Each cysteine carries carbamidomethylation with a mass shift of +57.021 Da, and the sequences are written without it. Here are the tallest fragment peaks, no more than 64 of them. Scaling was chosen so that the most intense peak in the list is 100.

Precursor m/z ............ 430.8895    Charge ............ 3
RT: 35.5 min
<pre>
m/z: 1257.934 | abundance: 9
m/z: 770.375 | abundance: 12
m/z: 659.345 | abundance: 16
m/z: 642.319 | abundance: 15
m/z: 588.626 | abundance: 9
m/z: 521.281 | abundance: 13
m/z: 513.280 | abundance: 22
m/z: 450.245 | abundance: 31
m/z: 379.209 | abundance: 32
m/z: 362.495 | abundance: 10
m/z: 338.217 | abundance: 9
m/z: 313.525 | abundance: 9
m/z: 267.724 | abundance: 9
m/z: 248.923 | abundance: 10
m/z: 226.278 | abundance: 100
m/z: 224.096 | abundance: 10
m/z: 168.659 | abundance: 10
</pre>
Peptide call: RQLDEQAAGFR, probability 0.99
Modified residues: none
Intensity explained: 39%
Cleavages seen: 5 of 10
Order taken from the database: R1-D4, G9-R11
Explained peaks: 379.209 (y3); 450.245 (y4); 513.280 (b4); 521.281 (y5); 642.319 (b5); 770.375 (b6)

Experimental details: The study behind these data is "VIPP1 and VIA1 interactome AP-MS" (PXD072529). The study's record names Synechocystis sp. PCC 6803 and Chlamydomonas reinhardtii. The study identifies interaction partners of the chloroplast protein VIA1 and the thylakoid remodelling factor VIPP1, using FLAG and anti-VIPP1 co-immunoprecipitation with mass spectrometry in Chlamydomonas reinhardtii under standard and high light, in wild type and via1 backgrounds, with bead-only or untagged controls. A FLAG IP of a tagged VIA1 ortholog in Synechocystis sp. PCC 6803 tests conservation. Recorded for this sample: extract: co-immunoprecipitation eluate, in-gel trypsin digest. Protease for the digest: trypsin. Fragmentation: HCD.